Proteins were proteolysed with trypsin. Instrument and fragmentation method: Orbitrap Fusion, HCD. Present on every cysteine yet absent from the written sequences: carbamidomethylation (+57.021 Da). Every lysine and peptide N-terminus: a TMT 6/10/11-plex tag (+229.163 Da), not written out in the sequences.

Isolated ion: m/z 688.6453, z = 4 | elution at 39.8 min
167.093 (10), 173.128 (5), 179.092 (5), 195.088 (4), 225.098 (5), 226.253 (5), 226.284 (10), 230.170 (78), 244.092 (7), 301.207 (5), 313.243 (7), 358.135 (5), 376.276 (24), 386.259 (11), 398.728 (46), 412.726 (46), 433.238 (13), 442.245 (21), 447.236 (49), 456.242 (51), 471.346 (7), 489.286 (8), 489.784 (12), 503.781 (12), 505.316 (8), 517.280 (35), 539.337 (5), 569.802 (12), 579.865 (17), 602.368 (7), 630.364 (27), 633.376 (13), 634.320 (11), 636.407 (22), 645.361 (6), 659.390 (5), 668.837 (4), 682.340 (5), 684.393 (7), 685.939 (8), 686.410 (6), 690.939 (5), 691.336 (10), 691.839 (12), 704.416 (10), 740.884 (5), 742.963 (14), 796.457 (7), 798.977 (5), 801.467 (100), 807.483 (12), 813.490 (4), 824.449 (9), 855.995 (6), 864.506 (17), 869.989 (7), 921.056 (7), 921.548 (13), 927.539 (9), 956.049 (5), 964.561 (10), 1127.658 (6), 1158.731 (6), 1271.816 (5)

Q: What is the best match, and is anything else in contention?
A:
1) ASELGHSLNENVLKPAQEK	99%

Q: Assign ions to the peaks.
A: 167.09 int(GH-CO), 195.09 int(GH), 225.10 int(HS), 230.17 tag ion, 244.09 int(NE), 301.21 b1, 358.14 int(NEN), 376.28 y1, 412.73 b6 2+, 447.24 b7-H2O 2+, 456.24 b7 2+, 471.35 int(LK), 489.29 a3, 503.78 b8-H2O 2+, 505.32 y2, 517.28 b3, 569.80 b9 2+, 579.87 y6 2+, 602.37 a4, 630.36 b4, 633.38 y3, 634.32 b10 2+, 636.41 y7 2+, 682.34 b11-H2O 2+, 684.39 prec-NH3 4+, 685.94 y8 2+, 686.41 y4-H2O, 704.42 y4, 740.88 b12 2+, 742.96 y9 2+, 798.98 y10-NH3 2+, 801.47 y5, 807.48 y10 2+, 824.45 b6, 856.00 y11-NH3 2+, 864.51 y11 2+, 921.06 y12 2+, 956.05 y13-NH3 2+, 964.56 y13 2+, 1158.73 y6, 1271.82 y7